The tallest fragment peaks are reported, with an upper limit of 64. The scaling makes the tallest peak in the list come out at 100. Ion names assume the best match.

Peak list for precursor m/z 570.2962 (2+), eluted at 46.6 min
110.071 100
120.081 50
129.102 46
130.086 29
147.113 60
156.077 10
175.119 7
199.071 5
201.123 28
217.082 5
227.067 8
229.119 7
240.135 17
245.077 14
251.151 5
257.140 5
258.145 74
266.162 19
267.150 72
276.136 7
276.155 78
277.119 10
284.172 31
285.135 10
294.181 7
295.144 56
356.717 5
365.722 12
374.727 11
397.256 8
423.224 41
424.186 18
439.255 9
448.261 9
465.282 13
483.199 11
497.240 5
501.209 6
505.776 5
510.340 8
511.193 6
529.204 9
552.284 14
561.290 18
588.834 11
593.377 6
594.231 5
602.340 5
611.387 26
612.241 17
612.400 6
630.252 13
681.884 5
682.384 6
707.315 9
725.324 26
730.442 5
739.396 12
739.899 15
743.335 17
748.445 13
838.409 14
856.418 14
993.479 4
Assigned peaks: 110.071 imm. H | 120.081 imm. F | 129.102 y1-H2O | 130.086 y1-NH3 | 147.113 y1 | 217.082 a2 | 227.067 b2-H2O | 245.077 b2 | 251.151 IH internal | 257.140 FH-CO internal | 266.162 y2-H2O | 284.172 y2 | 285.135 FH internal | 365.722 y6-H2O²⁺ | 374.727 y6²⁺ | 397.256 y3 | 439.255 y7-H2O²⁺ | 448.261 y7²⁺ | 465.282 HTLI internal | 497.240 b8²⁺ | 501.209 a4 | 505.776 y8²⁺ | 510.340 y4 | 511.193 b4-H2O | 529.204 b4 | 561.290 prec-H2O²⁺ | 593.377 y5-H2O | 611.387 y5 | 612.241 b5-H2O | 630.252 b5 | 725.324 b6-H2O | 730.442 y6-H2O | 743.335 b6 | 748.445 y6 | 838.409 b7-H2O | 856.418 b7 | 993.479 b8
Proposed peptide: EDFHTLIHK, 0.99
Modified residues: none; Formula: C52H78N14O15; Intensity explained: 55%; Backbone bonds with an ion: 8 of 8; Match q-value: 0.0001; Observed mass: 1138.578 Da; Order not shown by the fragments: none

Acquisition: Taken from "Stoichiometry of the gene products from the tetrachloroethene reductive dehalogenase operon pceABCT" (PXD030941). The sample analysed here came from Dehalobacter restrictus. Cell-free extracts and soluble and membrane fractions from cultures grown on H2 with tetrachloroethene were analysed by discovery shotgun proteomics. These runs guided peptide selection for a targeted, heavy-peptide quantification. Digestion was done with trypsin. The instrument was Orbitrap Exploris 480, and the fragmentation method was HCD.